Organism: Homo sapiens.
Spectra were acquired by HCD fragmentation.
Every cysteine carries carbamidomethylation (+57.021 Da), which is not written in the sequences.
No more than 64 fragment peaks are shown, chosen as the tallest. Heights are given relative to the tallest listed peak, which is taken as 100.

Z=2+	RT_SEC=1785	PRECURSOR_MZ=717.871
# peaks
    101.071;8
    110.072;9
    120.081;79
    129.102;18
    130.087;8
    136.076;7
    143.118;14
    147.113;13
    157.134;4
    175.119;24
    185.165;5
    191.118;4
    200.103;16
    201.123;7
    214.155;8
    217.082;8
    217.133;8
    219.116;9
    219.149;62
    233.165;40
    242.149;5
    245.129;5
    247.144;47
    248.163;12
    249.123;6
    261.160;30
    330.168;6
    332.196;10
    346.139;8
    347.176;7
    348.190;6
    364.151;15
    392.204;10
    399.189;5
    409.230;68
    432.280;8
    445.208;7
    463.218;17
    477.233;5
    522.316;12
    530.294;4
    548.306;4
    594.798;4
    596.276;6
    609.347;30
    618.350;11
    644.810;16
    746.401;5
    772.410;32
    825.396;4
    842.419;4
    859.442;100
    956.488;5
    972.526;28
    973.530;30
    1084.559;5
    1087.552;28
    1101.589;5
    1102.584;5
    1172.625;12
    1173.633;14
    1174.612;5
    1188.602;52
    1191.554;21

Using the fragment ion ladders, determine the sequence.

The precursor sits at m/z 717.871 with charge 2+, so the neutral mass is 1433.727 Da.

For the y series, read from the C-terminus and start from water plus a proton (19.018):
y1 175.119: +156.101 = R
y3 409.230: +234.111 = possibly A + Y, or F + S, or H + P (order not shown)
y4 522.316: +113.086 = L/I
y5 609.347: +87.031 = S
y6 772.410: +163.063 = Y
y7 859.442: +87.032 = S
y8 972.526: +113.084 = L/I
y9 1087.552: +115.026 = D
y10 1188.602: +101.050 = T
Remainder from the last y ion to MH+: 246.13 = possibly F + V (order not shown)

Here is the b series, read from the N-terminus and starting from a proton (1.007):
b2 247.144: +246.137 = possibly F + V (order not shown)
b3 348.190: +101.046 = T
b4 463.218: +115.028 = D

Partial sequence: [246.137 Da]TDLSYSL[234.111 Da]R. L is written for L/I.

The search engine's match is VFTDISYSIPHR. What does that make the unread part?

246.137 Da is VF, whose residues add up to 246.137.
234.111 Da is PH, whose residues add up to 234.112.
Whole peptide: calculated 1433.730 Da, measured 1433.727.

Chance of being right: 99%
Fragment matches: 859.442 is y7 | 120.081 is Imm-F | 409.230 is y3 | 219.149 is a2 | 1188.602 is y10 | 247.144 is b2 | 772.410 is y6 | 609.347 is y5 | 1087.552 is y9 | 972.526 is y8 | 175.119 is y1 | 463.218 is b4 | 364.151 is internal-FTD | 522.316 is y4 | 392.204 is y3-NH3 | 110.072 is Imm-H | 217.082 is internal-TD | 346.139 is internal-FTD-H2O | 445.208 is b4-H2O | 136.076 is Imm-Y | 201.123 is internal-IS | 330.168 is internal-TDI | 348.190 is b3 | 249.123 is internal-FT | 477.233 is internal-FTDI | 842.419 is y7-NH3 | 594.798 is y10 2+
Probable co-eluting peptide: LFAQLNQGEAITK, 2+, precursor 716.89. Ions: 147.113 is y1 | 261.160 is b2 | 332.196 is b3 | 432.280 is y4 | 618.350 is y6 | 746.401 is y7 | 973.530 is y9 | 1101.589 is y10 | 1172.625 is y11